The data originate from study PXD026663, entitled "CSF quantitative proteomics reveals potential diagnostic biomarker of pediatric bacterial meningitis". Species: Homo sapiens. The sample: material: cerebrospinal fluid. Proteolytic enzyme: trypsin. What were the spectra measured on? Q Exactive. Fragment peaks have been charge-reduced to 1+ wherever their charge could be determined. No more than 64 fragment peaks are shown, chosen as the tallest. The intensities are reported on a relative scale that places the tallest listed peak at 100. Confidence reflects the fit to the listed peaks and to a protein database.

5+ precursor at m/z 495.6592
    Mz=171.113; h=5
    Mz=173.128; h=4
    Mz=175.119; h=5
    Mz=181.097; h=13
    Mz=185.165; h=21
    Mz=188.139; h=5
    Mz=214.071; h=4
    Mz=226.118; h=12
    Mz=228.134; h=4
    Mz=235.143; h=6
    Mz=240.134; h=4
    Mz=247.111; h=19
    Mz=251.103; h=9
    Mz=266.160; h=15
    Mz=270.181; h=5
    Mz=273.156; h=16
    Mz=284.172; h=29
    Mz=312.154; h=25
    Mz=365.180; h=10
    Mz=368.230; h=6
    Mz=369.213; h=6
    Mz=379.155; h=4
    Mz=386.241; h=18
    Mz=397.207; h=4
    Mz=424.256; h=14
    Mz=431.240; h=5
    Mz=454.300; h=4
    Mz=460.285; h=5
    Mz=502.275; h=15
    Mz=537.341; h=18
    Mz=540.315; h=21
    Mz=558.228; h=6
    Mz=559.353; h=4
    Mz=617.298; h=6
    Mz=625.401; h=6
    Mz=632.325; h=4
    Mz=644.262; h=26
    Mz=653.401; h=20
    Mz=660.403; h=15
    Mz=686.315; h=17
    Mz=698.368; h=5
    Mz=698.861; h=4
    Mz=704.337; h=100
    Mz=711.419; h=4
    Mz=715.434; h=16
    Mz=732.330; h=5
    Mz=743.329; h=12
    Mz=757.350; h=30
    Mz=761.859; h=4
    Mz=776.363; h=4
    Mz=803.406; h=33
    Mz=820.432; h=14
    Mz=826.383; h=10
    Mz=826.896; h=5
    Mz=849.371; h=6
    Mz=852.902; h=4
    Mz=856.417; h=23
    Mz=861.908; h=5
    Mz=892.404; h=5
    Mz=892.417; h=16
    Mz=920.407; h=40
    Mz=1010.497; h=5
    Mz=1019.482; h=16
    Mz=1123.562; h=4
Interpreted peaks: y2-H2O at 266.160 | int. GIV at 270.181 | b2 at 273.156 | y2 at 284.172 | b3-H2O at 368.230 | b3-NH3 at 369.213 | b3 at 386.241 | y3 at 431.240 | y4 at 502.275 | b5 at 540.315 | y5 at 617.298 | a6 at 625.401 | b6 at 653.401 | y6-H2O at 686.315 | b13^2 at 698.368 | y6 at 704.337 | y13^2 at 761.859 | y7 at 803.406 | y14^2 at 826.383 | y15-H2O^2 at 852.902 | y15^2 at 861.908
Likeliest peptide: (cam)-SKLPGIVAEGRDDLYVSDAFHK (0.50) or SK(cam)LPGIVAEGRDDLYVSDAFHK (0.20) or anything else (0.30)
Same sequence; the site is what is uncertain.
Precursor neutral mass: 2473.260 Da